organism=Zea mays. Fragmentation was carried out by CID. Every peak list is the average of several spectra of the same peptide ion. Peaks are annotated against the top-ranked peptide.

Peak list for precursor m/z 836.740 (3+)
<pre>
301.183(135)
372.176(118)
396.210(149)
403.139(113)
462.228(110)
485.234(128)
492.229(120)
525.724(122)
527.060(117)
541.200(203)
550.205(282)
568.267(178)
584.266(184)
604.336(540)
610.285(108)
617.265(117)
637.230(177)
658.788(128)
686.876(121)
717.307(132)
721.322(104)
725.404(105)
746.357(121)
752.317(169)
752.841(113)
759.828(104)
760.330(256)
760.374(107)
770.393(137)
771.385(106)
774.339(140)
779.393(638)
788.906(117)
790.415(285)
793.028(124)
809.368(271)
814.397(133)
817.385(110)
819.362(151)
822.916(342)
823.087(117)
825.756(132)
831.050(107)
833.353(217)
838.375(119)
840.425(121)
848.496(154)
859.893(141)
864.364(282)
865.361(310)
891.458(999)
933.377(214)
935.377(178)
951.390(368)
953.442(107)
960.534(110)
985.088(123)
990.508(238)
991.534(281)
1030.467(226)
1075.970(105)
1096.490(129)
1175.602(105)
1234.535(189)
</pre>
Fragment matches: 301.183 -> y3, 403.139 -> b4, 462.228 -> FSNI internal, 550.205 -> b5, 568.267 -> PN(deam)AVNA internal, 604.336 -> y6, 637.230 -> b6, 770.393 -> y15-18^2, 779.393 -> y15^2, 790.415 -> y7, 814.397 -> y16-17^2, 822.916 -> y16^2, 831.050 -> precursor-17^3, 864.364 -> b8, 865.361 -> b8 M+1, 891.458 -> y8, 933.377 -> b9-18, 951.390 -> b9, 1175.602 -> y11
Candidate peptides: {"DGETFSNISPN(deam)AVNAVTWGVFPGK": "good", "DGETFSNISPNAVN(deam)AVTWGVFPGK": "speculative"}
Chemical formula: C113H166N28O37 | Monoisotopic mass: 2507.1969 Da | Bond coverage: 10 of 23 | From protein: Methylenetetrahydrofolate reductase (NADH) 1 (Q9SE94)